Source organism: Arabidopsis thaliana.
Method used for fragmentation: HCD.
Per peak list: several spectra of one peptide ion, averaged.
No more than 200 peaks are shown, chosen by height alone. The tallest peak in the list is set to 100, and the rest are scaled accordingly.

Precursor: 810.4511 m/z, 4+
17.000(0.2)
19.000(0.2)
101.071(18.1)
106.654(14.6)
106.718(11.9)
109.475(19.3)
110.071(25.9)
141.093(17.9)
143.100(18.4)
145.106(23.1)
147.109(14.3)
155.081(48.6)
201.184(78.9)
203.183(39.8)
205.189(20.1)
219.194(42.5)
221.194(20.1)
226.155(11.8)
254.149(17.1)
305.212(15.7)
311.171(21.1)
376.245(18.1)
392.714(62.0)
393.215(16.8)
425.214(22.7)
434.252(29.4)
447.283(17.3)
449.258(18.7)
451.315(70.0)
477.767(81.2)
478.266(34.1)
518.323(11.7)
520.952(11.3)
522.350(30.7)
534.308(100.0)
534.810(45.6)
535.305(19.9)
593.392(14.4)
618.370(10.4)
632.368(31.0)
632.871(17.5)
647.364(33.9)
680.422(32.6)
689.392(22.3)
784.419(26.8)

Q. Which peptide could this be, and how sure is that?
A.
* [iTRAQ8plex]-AAAEHIGLPVNNC[Carbamidomethyl]VLVAGSQPGVSAAK[iTRAQ8plex] [0.99]

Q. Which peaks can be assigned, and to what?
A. y1 (451.315), y2 (522.350), y3 (593.392), y4 (680.422), b1 (376.245), b2 (447.283), b3 (518.323), b4 (647.364), b5 (784.419), b5^2 (392.714), b6^2 (449.258), b7^2 (477.767), b8^2 (534.308), b10^2 (632.368), b11^2 (689.392), internal PG (155.081), internal PGV (254.149), internal PVN (311.171), internal PVNN (425.214), immonium Q (101.071), immonium H (110.071), intact tag (305.212), b5^2 M+1 (393.215), b7^2 M+1 (478.266), b8^2 M+1 (534.810), b8^2 M+2 (535.305), b10^2 M+1 (632.871)

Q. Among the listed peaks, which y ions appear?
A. y1, y2, y3 and y4.

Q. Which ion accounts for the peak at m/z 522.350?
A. The peak at m/z 522.350 comes from y2, that is, the last 2 residues (AK), charge 1+.